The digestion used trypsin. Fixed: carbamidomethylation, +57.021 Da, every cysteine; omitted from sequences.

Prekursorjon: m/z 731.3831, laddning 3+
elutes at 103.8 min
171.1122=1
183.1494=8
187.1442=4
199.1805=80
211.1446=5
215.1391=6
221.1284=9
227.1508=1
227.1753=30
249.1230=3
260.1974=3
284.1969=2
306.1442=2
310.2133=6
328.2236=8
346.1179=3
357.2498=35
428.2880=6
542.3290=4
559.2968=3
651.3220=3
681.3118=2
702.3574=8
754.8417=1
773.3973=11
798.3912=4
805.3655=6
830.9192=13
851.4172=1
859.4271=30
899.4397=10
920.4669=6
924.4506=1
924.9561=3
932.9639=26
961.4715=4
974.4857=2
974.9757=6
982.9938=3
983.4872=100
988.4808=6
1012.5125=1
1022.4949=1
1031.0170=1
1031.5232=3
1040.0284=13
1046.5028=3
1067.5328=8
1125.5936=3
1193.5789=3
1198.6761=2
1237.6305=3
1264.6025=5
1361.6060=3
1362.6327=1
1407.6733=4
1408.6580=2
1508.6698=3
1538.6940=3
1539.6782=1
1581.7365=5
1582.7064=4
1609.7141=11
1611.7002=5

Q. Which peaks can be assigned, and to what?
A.
183.15: internal PI-CO
187.14: internal IT-CO
199.18: a2
211.14: internal PI
215.14: internal IT
221.13: internal TF-CO
227.18: b2
249.12: internal TF
260.20: y2
306.14: internal TFG
310.21: b3-H2O
328.22: b3
346.12: internal ACN
357.25: y3
428.29: y4
542.33: y5
702.36: y6
773.40: y7
830.92: y14 2+
859.43: y15 2+
920.47: y8
924.45: y16-NH3 2+
932.96: y16 2+
974.49: y17-H2O 2+
974.98: y17-NH3 2+
983.49: y17 2+
1031.02: y18-H2O 2+
1031.52: y18-NH3 2+
1040.03: y18 2+
1067.53: y9
1407.67: y12

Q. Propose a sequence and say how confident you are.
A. IITFGPRPQDFFACNAPIK, 0.99